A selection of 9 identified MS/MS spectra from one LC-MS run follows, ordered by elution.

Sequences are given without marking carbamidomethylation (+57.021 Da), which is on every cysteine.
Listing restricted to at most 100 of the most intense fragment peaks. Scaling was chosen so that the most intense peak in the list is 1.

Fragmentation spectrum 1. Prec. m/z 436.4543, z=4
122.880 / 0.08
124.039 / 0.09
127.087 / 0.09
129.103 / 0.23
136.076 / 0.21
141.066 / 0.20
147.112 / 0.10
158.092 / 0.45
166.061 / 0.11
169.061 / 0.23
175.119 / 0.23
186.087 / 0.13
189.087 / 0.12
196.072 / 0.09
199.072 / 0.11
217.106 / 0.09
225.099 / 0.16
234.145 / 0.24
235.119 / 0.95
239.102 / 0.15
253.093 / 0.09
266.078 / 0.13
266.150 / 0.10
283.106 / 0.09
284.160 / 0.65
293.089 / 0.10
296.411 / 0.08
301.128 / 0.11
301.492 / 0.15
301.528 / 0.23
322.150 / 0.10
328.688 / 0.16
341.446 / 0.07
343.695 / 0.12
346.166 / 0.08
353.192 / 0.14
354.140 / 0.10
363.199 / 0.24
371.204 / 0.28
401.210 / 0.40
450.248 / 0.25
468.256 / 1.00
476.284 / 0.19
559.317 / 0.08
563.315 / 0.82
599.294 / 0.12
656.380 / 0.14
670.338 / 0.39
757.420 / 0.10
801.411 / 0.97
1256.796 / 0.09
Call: NANSAYHDTVAMPHSK
Confidence in the match: high
Interpreted peaks:
147.112  y1
234.145  y2
371.204  y3
468.256  y4
599.294  y5
670.338  y6
186.087  b2
129.103  y1-H2O
353.192  y3-H2O
450.248  y4-H2O
169.061  b2-NH3
283.106  b3-NH3
158.092  a2
322.150  internal-PHS
354.140  internal-HDT
136.076  immonium Y

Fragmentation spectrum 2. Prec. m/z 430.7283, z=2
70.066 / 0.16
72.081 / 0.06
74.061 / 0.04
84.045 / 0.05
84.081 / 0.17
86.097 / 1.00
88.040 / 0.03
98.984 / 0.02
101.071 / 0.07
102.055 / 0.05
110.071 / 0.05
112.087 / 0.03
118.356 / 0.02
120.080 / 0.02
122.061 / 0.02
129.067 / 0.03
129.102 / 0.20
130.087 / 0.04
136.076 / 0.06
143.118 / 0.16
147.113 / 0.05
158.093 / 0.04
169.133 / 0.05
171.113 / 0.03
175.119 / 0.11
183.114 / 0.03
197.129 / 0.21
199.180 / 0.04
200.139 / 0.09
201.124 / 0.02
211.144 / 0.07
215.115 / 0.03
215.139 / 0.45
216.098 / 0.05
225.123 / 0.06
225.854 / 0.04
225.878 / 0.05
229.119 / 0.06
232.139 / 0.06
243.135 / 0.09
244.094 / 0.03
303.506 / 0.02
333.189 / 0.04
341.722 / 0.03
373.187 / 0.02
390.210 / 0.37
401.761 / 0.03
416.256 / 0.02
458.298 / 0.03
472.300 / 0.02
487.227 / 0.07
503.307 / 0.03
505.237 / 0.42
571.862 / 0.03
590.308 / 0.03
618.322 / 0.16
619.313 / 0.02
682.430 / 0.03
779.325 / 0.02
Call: ELLDGTGR
Confidence in the match: very high
Interpreted peaks:
175.119  y1
232.139  y2
333.189  y3
390.210  y4
505.237  y5
618.322  y6
243.135  b2
158.093  y1-NH3
215.115  y2-NH3
373.187  y4-NH3
487.227  y5-H2O
225.123  b2-H2O
102.055  a1
215.139  a2
201.124  internal-LD-CO
216.098  internal-GTG
229.119  internal-LD
74.061  immonium T
84.045  immonium E-H2O
86.097  immonium L/I
88.040  immonium D
112.087  immonium R-NH3

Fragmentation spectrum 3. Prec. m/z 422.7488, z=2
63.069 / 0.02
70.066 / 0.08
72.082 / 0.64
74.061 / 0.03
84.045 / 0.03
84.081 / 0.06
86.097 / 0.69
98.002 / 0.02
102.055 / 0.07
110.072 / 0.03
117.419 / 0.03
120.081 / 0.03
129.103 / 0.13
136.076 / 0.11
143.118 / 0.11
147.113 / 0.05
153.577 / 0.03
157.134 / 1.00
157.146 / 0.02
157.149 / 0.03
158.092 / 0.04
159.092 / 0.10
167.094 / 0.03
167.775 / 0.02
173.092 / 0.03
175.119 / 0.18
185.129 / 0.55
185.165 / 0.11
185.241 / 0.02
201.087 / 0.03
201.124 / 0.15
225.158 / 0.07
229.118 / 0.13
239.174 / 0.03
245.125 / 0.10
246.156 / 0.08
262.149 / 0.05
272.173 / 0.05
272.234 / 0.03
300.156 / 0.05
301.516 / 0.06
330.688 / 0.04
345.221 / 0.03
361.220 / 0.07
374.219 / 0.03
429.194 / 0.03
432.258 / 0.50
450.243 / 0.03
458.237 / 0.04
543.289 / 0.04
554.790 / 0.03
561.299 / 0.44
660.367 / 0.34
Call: ALVEAVSR
Confidence in the match: very high
Interpreted peaks:
175.119  y1
262.149  y2
361.220  y3
432.258  y4
561.299  y5
660.367  y6
330.688  y6++
185.129  b2
158.092  y1-NH3
245.125  y2-NH3
543.289  y5-H2O
157.134  a2
173.092  internal-EA-CO
201.087  internal-EA
201.124  internal-VE-CO
229.118  internal-VE
300.156  internal-VEA
72.082  immonium V
84.045  immonium E-H2O
86.097  immonium L/I
102.055  immonium E

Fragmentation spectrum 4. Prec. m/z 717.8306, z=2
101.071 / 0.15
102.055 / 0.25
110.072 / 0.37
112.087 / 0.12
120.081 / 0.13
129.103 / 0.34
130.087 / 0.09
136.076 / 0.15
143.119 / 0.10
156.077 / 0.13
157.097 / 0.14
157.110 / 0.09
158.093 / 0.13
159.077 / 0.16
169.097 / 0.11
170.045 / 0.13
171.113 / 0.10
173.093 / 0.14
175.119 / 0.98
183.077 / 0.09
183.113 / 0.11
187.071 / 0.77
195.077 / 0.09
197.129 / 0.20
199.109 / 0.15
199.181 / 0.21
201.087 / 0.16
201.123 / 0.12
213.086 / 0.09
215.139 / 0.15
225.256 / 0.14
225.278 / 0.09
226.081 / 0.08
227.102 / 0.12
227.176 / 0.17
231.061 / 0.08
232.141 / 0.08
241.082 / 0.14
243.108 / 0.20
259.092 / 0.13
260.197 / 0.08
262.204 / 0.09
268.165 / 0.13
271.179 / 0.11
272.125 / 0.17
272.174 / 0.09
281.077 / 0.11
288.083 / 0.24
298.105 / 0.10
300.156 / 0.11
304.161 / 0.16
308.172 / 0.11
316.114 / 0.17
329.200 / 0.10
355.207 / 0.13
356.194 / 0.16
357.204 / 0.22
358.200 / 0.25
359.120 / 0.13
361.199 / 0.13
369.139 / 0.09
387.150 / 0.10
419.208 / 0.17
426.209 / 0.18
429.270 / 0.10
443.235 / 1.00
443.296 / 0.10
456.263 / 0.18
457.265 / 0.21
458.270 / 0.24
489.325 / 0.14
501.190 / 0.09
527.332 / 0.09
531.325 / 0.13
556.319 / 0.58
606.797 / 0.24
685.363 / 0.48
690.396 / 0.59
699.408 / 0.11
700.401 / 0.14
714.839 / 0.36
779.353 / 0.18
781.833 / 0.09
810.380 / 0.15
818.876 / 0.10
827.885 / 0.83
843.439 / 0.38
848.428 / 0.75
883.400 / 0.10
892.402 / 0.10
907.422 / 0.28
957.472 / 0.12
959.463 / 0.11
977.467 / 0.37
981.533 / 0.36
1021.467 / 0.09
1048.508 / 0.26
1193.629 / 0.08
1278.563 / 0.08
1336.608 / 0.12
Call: VGDDAEYELPNGR
Confidence in the match: very high
Interpreted peaks:
175.119  y1
232.141  y2
443.235  y4
556.319  y5
685.363  y6
848.428  y7
977.467  y8
1048.508  y9
1278.563  y11
157.097  b2
272.125  b3
387.150  b4
157.110  y1-H2O
158.093  y1-NH3
426.209  y4-NH3
959.463  y8-H2O
369.139  b4-H2O
129.103  a2
288.083  internal-GDD
298.105  internal-DAE-H2O
316.114  internal-DAE
359.120  internal-GDDA
102.055  immonium E
112.087  immonium R-NH3
136.076  immonium Y

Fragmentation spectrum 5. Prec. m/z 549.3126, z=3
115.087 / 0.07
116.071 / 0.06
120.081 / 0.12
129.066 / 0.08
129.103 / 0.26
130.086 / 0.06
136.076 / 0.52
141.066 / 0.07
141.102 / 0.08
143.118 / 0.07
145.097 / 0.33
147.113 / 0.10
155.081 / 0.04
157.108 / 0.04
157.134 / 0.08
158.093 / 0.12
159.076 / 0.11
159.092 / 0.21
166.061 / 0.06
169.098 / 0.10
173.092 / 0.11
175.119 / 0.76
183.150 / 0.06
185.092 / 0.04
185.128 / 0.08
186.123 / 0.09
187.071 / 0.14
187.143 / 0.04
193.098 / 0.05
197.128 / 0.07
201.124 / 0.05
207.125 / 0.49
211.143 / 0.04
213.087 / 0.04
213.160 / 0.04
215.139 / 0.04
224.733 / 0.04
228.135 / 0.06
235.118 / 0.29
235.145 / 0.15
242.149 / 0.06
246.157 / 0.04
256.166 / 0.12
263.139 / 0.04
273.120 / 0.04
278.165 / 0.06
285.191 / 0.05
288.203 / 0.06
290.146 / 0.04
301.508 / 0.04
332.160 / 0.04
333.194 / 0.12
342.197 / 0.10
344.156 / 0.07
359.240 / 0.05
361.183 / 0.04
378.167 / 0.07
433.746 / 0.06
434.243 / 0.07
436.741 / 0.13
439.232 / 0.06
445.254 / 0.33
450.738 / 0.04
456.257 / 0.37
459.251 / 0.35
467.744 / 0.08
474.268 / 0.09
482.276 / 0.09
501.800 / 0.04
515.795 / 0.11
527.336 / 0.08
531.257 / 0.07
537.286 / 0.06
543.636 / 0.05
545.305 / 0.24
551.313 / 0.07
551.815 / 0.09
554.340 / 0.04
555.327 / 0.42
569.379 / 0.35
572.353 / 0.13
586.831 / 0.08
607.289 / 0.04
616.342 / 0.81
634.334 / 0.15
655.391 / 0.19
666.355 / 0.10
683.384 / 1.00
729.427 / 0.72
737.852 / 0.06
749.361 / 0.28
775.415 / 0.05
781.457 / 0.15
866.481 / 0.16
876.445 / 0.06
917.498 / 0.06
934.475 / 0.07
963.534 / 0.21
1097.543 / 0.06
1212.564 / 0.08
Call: RLGEVQPHLAALADR
Confidence in the match: very high
Interpreted peaks:
175.119  y1
290.146  y2
361.183  y3
474.268  y4
545.305  y5
616.342  y6
729.427  y7
866.481  y8
433.746  y8++
963.534  y9
482.276  y9++
456.257  b4
555.327  b5
278.165  b5++
683.384  b6
342.197  b6++
917.498  b8
459.251  b8++
515.795  b9++
551.313  b10++
586.831  b11++
157.108  y1-H2O
158.093  y1-NH3
273.120  y2-NH3
344.156  y3-NH3
439.232  b4-NH3
666.355  b6-NH3
333.194  b6-H2O++
450.738  b8-NH3++
655.391  a6
543.636  parent-NH3+++
157.134  internal-LA-CO
159.076  internal-GE-CO
185.128  internal-LA
187.071  internal-GE
207.125  internal-PH-CO
228.135  internal-VQ
235.118  internal-PH
256.166  internal-LAA
551.815  b10++ 13C

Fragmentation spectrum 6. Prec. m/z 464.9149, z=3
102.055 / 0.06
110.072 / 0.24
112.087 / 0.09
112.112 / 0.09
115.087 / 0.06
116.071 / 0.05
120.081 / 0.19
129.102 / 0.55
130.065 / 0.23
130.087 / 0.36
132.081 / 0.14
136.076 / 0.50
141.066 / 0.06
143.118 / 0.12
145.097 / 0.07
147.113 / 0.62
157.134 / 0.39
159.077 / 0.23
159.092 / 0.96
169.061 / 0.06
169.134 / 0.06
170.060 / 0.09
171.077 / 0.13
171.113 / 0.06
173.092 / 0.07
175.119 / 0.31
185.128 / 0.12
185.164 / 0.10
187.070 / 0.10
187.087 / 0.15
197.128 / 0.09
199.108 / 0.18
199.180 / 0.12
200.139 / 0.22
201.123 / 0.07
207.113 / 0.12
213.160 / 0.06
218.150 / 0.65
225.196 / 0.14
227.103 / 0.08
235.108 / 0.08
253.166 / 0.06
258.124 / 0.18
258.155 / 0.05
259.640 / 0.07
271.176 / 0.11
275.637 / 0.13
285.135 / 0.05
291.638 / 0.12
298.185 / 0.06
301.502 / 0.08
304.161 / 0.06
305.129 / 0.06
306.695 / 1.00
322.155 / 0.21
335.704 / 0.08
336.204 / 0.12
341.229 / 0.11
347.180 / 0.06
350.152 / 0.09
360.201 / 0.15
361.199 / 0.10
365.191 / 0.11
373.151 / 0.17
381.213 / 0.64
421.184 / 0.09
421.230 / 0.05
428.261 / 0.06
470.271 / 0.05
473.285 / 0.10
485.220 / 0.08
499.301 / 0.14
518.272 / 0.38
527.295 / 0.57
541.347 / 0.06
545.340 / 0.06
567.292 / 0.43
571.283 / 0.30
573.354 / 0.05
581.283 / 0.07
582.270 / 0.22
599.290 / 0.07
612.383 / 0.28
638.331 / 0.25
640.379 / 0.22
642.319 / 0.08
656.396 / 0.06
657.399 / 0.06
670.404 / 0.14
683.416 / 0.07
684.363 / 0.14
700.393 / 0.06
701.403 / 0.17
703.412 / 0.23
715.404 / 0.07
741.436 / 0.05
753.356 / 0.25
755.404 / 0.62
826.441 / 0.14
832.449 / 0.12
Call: ALREGLDAWYAK
Confidence in the match: very high
Interpreted peaks:
147.113  y1
218.150  y2
381.213  y3
567.292  y4
638.331  y5
753.356  y6
185.128  b2
341.229  b3
470.271  b4
527.295  b5
640.379  b6
755.404  b7
826.441  b8
129.102  y1-H2O
130.087  y1-NH3
200.139  y2-H2O
201.123  y2-NH3
275.637  y4-NH3++
157.134  a2
499.301  a5
612.383  a6
373.151  internal-DAW
421.184  internal-AWY
102.055  immonium E
112.087  immonium R-NH3
136.076  immonium Y
159.092  immonium W
Another precursor seems to contribute: NLHFSVDPYM[Oxidation]R [z=3] - y1 175.119, y2 322.155, b3 365.191, y3 485.220, y4 582.270, b5 599.290

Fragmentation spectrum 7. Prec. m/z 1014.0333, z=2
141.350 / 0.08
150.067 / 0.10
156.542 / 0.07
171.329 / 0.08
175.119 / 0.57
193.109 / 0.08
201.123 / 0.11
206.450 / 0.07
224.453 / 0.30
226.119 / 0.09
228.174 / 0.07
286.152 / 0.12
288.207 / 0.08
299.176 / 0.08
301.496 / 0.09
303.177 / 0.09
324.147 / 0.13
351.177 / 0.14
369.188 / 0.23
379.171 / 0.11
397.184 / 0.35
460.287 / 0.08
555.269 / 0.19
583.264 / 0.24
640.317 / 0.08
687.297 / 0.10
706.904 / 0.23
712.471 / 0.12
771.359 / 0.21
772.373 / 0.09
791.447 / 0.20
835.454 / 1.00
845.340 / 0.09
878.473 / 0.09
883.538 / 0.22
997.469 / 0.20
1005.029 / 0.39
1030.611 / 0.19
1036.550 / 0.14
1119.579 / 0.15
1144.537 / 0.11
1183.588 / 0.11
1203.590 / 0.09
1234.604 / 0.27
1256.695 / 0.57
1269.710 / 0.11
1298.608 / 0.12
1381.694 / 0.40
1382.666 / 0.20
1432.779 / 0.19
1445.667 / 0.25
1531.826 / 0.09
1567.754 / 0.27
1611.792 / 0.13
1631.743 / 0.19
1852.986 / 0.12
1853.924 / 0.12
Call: ELDAGERPEFPVTVAIQR
Confidence in the match: high
Interpreted peaks:
175.119  y1
303.177  y2
883.538  y8
1030.611  y9
1256.695  y11
706.904  y12++
835.454  y15++
771.359  b7
997.469  b9
1144.537  b10
1611.792  b15
286.152  y2-NH3
1005.029  parent-H2O++

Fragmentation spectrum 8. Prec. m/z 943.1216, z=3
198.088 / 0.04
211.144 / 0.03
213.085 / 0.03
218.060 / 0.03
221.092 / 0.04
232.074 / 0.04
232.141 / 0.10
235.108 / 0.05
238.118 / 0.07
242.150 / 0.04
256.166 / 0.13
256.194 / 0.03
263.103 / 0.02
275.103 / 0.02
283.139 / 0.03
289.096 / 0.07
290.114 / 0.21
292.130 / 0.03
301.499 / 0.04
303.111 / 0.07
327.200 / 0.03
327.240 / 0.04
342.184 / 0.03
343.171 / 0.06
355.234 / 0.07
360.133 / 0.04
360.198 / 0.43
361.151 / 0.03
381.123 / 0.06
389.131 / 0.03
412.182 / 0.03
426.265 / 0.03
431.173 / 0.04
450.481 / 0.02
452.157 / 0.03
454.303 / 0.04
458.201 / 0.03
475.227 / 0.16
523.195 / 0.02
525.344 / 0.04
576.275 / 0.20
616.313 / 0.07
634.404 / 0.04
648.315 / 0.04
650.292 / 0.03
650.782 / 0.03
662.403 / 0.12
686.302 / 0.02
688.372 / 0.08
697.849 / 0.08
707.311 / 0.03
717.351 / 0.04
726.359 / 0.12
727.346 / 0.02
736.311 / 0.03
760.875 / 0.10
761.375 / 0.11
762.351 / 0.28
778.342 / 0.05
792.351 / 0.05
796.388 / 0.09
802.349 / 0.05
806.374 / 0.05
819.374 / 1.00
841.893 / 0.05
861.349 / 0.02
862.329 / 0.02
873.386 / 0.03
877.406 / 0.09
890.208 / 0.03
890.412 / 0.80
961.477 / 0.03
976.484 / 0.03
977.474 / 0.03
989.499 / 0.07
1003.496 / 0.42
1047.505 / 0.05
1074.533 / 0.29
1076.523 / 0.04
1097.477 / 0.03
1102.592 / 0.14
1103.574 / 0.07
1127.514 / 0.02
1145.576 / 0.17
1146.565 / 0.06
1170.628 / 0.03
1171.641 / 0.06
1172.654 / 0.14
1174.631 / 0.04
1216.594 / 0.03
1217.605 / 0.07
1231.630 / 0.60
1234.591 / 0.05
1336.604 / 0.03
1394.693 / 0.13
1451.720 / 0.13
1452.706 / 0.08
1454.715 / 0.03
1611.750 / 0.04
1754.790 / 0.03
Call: ALAVVAHPDDLEYGCAAAIAGWTDQGR
Confidence in the match: very high
Interpreted peaks:
232.141  y2
360.198  y3
475.227  y4
238.118  y4++
576.275  y5
762.351  y6
819.374  y7
890.412  y8
1003.496  y9
1074.533  y10
1145.576  y11
1216.594  y12
256.166  b3
355.234  b4
454.303  b5
525.344  b6
662.403  b7
989.499  b10
1102.592  b11
1231.630  b12
616.313  b12++
1394.693  b13
697.849  b13++
1451.720  b14
726.359  b14++
1611.750  b15
806.374  b15++
841.893  b16++
877.406  b17++
1234.591  b24++
343.171  y3-NH3
458.201  y4-NH3
802.349  y7-NH3
873.386  y8-NH3
717.351  b14-H2O++
327.240  a4
634.404  a7
213.085  internal-PD
218.060  internal-GC
221.092  internal-YG
232.074  internal-CA
242.150  internal-IAG
289.096  internal-GCA
303.111  internal-CAA
327.200  internal-AAAI
360.133  internal-GCAA
381.123  internal-YGC
452.157  internal-YGCA

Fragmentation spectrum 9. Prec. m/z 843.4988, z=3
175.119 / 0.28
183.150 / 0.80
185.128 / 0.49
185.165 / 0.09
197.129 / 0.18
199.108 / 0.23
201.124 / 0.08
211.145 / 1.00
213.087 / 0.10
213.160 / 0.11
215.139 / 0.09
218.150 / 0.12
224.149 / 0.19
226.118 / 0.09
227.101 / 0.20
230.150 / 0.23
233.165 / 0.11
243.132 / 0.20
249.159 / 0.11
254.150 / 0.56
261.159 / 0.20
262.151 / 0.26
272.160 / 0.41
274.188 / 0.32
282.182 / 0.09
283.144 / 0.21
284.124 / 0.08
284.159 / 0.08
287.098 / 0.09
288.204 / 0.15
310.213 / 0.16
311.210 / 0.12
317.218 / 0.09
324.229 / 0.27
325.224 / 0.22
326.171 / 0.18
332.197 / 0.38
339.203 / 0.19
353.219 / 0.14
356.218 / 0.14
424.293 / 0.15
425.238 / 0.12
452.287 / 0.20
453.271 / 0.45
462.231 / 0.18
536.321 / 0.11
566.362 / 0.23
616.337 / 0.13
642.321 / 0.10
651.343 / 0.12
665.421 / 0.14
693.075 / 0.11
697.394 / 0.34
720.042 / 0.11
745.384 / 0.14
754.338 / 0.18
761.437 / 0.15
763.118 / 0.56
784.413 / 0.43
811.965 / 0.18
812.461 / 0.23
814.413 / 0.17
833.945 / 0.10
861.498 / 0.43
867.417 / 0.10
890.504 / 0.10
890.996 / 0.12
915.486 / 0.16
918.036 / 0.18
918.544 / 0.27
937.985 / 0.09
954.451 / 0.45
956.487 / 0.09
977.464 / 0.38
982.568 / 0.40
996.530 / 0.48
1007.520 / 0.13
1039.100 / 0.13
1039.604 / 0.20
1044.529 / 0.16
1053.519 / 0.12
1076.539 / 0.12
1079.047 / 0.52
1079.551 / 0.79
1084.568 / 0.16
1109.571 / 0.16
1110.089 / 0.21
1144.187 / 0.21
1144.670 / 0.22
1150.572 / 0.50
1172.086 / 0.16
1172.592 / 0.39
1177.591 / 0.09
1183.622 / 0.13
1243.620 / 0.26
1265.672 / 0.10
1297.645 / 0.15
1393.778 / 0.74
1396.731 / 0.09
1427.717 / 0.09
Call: AGIPLIEIVTKPIVGAGERAPEVAK
Confidence in the match: very high
Interpreted peaks:
218.150  y2
317.218  y3
272.160  y5++
1084.568  y11
1393.778  y14
697.394  y14++
761.437  y15++
811.965  y16++
861.498  y17++
918.036  y18++
982.568  y19++
1039.100  y20++
763.118  y22+++
339.203  b4
452.287  b5
201.124  y2-NH3
311.210  a4
424.293  a5
812.461  y16++ 13C
918.544  y18++ 13C
1039.604  y20++ 13C

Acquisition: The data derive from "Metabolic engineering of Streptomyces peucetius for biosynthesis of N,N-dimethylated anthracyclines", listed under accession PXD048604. The sample was sourced from Streptomyces peucetius subsp. caesius. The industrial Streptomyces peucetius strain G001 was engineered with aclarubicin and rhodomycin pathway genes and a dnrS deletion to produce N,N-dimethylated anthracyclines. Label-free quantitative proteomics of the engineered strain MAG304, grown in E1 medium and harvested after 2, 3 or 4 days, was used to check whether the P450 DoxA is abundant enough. Digest: trypsin. Run on Q Exactive HF, fragmented with HCD.